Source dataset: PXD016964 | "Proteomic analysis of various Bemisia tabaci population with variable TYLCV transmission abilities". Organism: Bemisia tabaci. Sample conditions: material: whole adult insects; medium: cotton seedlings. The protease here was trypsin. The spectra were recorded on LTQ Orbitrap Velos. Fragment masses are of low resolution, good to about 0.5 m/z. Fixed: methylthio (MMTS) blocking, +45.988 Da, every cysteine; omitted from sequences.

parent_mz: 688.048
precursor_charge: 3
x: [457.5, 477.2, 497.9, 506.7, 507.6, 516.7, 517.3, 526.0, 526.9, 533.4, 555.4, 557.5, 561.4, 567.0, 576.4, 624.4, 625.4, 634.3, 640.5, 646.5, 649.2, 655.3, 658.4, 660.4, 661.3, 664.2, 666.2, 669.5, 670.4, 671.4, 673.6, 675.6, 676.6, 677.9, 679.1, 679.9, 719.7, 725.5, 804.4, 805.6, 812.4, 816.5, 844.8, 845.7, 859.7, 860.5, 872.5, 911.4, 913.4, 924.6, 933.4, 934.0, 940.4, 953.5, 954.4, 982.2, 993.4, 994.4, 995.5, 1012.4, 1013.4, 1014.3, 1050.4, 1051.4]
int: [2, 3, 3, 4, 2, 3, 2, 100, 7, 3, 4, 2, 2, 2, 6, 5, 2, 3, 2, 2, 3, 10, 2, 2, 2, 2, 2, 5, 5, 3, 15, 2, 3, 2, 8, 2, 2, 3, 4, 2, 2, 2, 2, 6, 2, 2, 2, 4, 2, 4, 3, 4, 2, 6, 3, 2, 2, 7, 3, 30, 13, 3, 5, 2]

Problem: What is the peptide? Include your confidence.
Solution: VPFSMLHVTPPMTPPAVLK
Confidence: 0.99
Competing matches: none

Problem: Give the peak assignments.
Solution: y10 2+ at 526.0 | y6 at 624.4 | y6 iso1 at 625.4 | y18 3+ at 655.3 | y7 at 725.5 | b8 at 911.4 | y9 at 953.5 | y9 iso1 at 954.4 | b9 at 1012.4 | b9 iso1 at 1013.4